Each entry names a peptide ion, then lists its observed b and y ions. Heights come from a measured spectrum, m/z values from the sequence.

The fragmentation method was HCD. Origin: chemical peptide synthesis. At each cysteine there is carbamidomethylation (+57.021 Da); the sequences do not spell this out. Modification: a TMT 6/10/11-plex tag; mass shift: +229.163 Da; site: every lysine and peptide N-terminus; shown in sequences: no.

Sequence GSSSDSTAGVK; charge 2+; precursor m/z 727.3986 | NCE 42
287.192	14	b1
374.224	16	b2
376.276	64	y1
461.256	18	b3
475.344	9	y2
532.366	33	y3
548.288	13	b4
603.403	22	y4
663.315	100	b5
704.450	10	y5
750.347	12	b6
791.482	48	y6
851.394	15	b7
922.432	14	b8
979.453	28	b9
1078.521	11	b10

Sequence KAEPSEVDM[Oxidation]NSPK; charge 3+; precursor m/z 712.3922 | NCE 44
237.168	6	y2²⁺
294.218	10	b1²⁺
329.736	12	b2²⁺
376.276	33	y1
394.258	55	b3²⁺
442.784	13	b4²⁺
473.328	100	y2
486.300	24	b5²⁺
550.821	63	b6²⁺
560.361	22	y3
587.428	18	b1
600.355	11	b7²⁺
657.869	52	b8²⁺
658.465	7	b2
674.403	14	y4
787.508	24	b3
884.561	1	b4
971.593	5	b5
1100.635	7	b6
1314.731	4	b8

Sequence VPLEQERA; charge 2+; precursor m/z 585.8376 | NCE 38
246.156	13	y2
329.239	88	b1
421.722	3	y7²⁺
503.257	15	y4
539.375	14	b3
541.314	8	b7²⁺
632.300	5	y5
668.418	21	b4
745.384	6	y6
796.477	7	b5
842.437	100	y7
925.519	6	b6

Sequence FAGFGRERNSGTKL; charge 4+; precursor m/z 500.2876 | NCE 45
132.102	16	y1
377.239	56	b1
384.215	10	b8³⁺
422.230	2	b9³⁺
433.248	11	b6²⁺
448.276	39	b2
451.240	1	b10³⁺
470.248	2	b11³⁺
489.360	47	y2
497.769	6	b7²⁺
502.806	7	y7²⁺
503.930	4	b12³⁺
505.297	100	b3
517.625	1	y12³⁺
541.304	7	y13³⁺
575.820	6	b8²⁺
590.407	11	y3
632.841	1	b9²⁺
647.429	10	y4
652.366	9	b4
709.387	5	b5
734.461	3	y5
755.392	13	b12²⁺

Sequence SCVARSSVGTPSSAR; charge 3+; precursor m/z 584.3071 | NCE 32
175.119	87	y1
259.140	13	y5²⁺
317.202	7	b1
402.223	73	b5²⁺
445.739	23	b6²⁺
477.233	10	b2
489.255	8	b7²⁺
517.273	51	y5
538.790	14	b8²⁺
552.791	11	y11²⁺
567.300	13	b9²⁺
576.301	30	b3
588.310	7	y12²⁺
617.824	100	b10²⁺
618.321	56	y6
637.844	8	y13²⁺
647.338	20	b4
675.342	82	y7
709.867	28	b12²⁺
717.860	24	y14²⁺
753.383	73	b13²⁺
774.410	28	y8
788.901	93	b14²⁺
861.442	21	y9
948.474	56	y10